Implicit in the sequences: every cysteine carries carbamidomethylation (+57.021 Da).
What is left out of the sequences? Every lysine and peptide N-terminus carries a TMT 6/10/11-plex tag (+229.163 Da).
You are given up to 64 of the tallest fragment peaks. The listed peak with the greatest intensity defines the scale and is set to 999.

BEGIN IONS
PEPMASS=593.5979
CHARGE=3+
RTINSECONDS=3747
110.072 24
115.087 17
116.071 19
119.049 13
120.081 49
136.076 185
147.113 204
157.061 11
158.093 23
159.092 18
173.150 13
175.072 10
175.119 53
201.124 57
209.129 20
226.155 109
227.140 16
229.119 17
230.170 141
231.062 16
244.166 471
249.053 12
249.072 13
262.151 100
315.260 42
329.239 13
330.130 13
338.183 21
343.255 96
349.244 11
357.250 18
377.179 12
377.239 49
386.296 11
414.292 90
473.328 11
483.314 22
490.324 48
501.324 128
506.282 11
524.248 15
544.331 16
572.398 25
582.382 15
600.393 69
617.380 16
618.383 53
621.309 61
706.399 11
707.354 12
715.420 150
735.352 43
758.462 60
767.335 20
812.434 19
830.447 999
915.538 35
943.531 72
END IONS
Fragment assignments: 175.119 y1, 262.151 y2, 377.179 y3, 524.248 y4, 767.335 y7, 377.239 b1, 506.282 b2, 621.309 b3, 735.352 b4, 158.093 y1-NH3, 349.244 a1, 707.354 a4, 120.081 imm. F, 136.076 imm. Y, 230.170 tag ion
Best hit: FEDNYNGGEFDSR, probability 0.99
Calculated monoisotopic mass: 1777.7746 Da
Precursor error: -1.6 ppm
Backbone bonds with an ion: 9 of 12
Observed mass: 1777.772 Da
Residues the ladder does not order: Y5-N6, G7-E9

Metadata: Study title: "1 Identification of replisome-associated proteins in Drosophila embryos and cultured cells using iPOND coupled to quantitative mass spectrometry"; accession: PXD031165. Species sampled: Drosophila melanogaster. Experimental condition: extract: iPOND streptavidin pull-down of EdU-labelled nascent chromatin; multiplexed conditions: EdU pulse and thymidine chase replicates. The sample was digested using trypsin. Fragmentation mode: HCD.